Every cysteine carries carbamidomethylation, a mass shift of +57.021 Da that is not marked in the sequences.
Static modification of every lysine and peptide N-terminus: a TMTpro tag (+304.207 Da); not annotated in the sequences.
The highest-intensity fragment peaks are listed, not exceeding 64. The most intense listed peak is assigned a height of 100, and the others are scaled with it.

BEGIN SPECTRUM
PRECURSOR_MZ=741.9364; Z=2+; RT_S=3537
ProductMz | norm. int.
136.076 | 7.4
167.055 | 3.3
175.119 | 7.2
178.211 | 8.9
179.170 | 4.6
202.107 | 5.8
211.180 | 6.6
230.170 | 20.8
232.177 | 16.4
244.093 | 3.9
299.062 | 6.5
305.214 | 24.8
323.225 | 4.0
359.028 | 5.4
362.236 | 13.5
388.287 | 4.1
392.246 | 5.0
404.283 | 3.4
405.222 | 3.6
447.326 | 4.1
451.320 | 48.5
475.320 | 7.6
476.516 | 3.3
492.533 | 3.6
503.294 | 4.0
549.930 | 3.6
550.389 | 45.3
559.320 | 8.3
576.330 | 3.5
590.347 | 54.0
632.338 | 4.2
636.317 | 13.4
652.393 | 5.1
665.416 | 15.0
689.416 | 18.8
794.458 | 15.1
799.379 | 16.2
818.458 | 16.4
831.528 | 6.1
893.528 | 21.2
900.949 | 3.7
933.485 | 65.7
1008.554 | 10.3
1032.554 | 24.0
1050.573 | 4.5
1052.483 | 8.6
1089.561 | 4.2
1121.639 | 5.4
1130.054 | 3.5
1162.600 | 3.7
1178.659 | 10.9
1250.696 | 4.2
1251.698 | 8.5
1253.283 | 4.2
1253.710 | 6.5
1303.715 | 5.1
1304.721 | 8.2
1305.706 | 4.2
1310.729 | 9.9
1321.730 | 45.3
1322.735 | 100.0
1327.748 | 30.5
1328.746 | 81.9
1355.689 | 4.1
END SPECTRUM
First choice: GLDVEDVK
Posterior probability: 99%
PTMs: only the fixed ones
Calculated monoisotopic mass: 1481.8587 Da
Backbone bonds with an ion: 7 of 7
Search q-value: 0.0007
Observed mass: 1481.858 Da
Stretches of unproven order: none
Ions assigned: 305.214: intact tag, 362.236: b1, 447.326: a2, 451.320: y1, 475.320: b2, 550.389: y2, 590.347: b3, 665.416: y3, 689.416: b4, 794.458: y4, 818.458: b5, 893.528: y5, 933.485: b6, 1008.554: y6, 1032.554: b7, 1121.639: y7

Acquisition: Sample: Mus musculus. Protease used: trypsin. Fragment ions were generated by HCD.